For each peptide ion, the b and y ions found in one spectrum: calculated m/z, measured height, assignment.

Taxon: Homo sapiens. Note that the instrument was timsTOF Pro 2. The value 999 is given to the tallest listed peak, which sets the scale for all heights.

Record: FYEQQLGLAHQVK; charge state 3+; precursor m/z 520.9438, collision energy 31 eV
```text
311.14, 348 b2
348.21, 421 y6 2+
374.24, 330 y3
433.27, 601 y8 2+
440.18, 439 b3
511.30, 955 y4
561.32, 483 y10 2+
568.24, 521 b4
582.34, 722 y5
625.85, 855 y11 2+
658.33, 274 b11 2+
695.42, 274 y6
696.30, 398 b5
707.38, 368 y12 2+
707.86, 460 b12 2+
752.44, 999 y7
809.38, 389 b6
865.53, 501 y8
993.58, 189 y9
1121.64, 239 y10
```

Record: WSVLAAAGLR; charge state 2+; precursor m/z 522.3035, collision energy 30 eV
```text
274.12, 185 b2
373.19, 358 b3
416.26, 416 y4
486.27, 154 b4
487.30, 388 y5
558.34, 999 y6
671.42, 330 y7
770.49, 286 y8
857.52, 225 y9
```

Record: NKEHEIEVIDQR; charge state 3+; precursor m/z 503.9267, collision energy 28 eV
```text
303.18, 649 y2
319.65, 666 b5 2+
376.19, 999 b6 2+
418.20, 457 y3
440.71, 467 b7 2+
490.25, 765 b8 2+
509.25, 529 b4
531.29, 398 y4
630.36, 618 y5
634.32, 501 y10 2+
638.29, 323 b5
751.37, 436 b6
759.40, 707 y6
872.48, 388 y7
880.42, 227 b7
979.48, 347 b8
```

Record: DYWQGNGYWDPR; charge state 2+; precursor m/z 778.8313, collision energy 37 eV
```text
272.17, 999 y2
279.10, 74 b2
387.20, 199 y3
465.18, 143 b3
593.24, 132 b4
650.26, 86 b5
736.34, 92 y5
764.30, 152 b6
793.36, 138 y6
821.32, 129 b7
907.41, 99 y7
964.43, 51 y8
984.38, 184 b8
1092.49, 146 y9
```

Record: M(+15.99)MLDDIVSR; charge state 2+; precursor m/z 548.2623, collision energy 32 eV
```text
262.15, 253 y2
279.08, 211 b2
361.22, 366 y3
392.17, 433 b3
474.30, 405 y4
507.19, 84 b4
589.33, 682 y5
622.22, 81 b5
704.36, 999 y6
735.31, 76 b6
817.44, 908 y7
921.41, 87 b8
948.48, 240 y8
```

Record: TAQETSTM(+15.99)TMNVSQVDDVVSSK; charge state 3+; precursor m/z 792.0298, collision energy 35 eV
```text
420.25, 999 y4
488.75, 799 y9 2+
532.27, 825 y10 2+
634.34, 731 y6
749.37, 442 y7
754.87, 562 y14 2+
848.44, 583 y8
866.36, 242 b8
976.49, 400 y9
1037.47, 636 y19 2+
1063.53, 599 y10
1098.44, 536 b10
1162.59, 615 y11
1212.49, 305 b11
1407.68, 421 y13
```

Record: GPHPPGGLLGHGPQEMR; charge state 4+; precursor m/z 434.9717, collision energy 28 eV
```text
292.14, 387 b3
306.16, 387 y2
359.17, 523 y6 2+
389.19, 343 b4
427.70, 630 y7 2+
435.20, 239 y3
456.21, 570 y8 2+
486.25, 239 b5
512.75, 520 y9 2+
543.27, 370 b6
563.26, 417 y4
569.30, 650 y10 2+
597.81, 405 y11 2+
600.29, 999 b7
626.32, 438 y12 2+
651.84, 482 b14 2+
660.31, 443 y5
713.37, 360 b8
717.33, 863 y6
854.39, 337 y7
911.42, 299 y8
```

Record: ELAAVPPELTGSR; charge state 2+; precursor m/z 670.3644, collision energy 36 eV
```text
243.13, 517 b2
314.17, 528 b3
319.17, 38 y3
385.21, 999 b4
420.22, 266 y4
484.28, 459 b5
533.30, 401 y5
662.35, 476 y6
759.40, 335 y7
856.45, 947 y8
955.52, 372 y9
1026.56, 442 y10
1097.59, 502 y11
```

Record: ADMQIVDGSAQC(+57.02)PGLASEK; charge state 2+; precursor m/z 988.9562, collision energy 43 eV
```text
434.22, 789 y4
446.17, 999 b4
559.25, 447 b5
658.32, 594 b6
773.35, 950 b7
830.37, 866 b8
861.41, 789 y8
917.40, 957 b9
988.44, 824 b10
989.47, 887 y9
1116.50, 810 b11
1701.76, 503 b17
```